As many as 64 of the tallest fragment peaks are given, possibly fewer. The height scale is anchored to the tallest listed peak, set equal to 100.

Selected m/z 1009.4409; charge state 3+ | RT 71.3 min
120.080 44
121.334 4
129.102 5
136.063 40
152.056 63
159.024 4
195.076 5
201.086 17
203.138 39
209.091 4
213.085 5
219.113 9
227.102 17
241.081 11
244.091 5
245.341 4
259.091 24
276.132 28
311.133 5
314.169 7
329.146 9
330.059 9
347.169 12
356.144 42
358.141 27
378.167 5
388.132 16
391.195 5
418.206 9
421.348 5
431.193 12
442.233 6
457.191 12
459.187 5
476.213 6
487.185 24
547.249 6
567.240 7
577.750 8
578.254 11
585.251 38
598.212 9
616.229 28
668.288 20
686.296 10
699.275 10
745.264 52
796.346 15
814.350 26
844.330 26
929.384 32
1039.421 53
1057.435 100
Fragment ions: 203.138 = y2 +IA, 227.102 = b2 +PE, 356.144 = b3 +E, 457.191 = b4 +T, 585.251 = b5 +Q, 686.296 = b6 +T, 814.350 = b7 +Q, 929.384 = b8 +D, 1057.435 = b9 +Q, 314.169 = y3-H2O, 209.091 = b2-H2O, 567.240 = b5-H2O, 668.288 = b6-H2O, 796.346 = b7-H2O, 1039.421 = b9-H2O, 201.086 = internal AE, 219.113 = internal FA, 241.081 = internal EE-H2O, 244.091 = internal QD, 259.091 = internal EE, 276.132 = internal FQ, 311.133 = internal QAE-H2O, 329.146 = internal QAE, 347.169 = internal AFQ, 358.141 = internal PME, 378.167 = internal ETF, 388.132 = internal EEE, 418.206 = internal AFQA, 476.213 = internal FQAE, 487.185 = internal PMEE, 616.229 = internal PMEEE, 745.264 = internal PMEEEE, 120.080 = Imm-F
First choice: PEETQTQDQPMEEEEVETFAFQAEIA
Match confidence: fairly confident, 90%
Calculated mass: 3025.3023 Da | Precursor error: -0.5 ppm | Matched intensity: 76% | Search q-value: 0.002 | Specificity: one end was not made by the enzyme | Residues whose order the peaks leave open: P1-E2, P10-E24, I25-A26

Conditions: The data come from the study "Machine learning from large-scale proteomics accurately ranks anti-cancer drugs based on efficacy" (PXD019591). The biological material was derived from Homo sapiens. Recorded for this sample: material: cancer cell line. The proteins were cleaved with trypsin. The peptides were measured on Q Exactive Plus.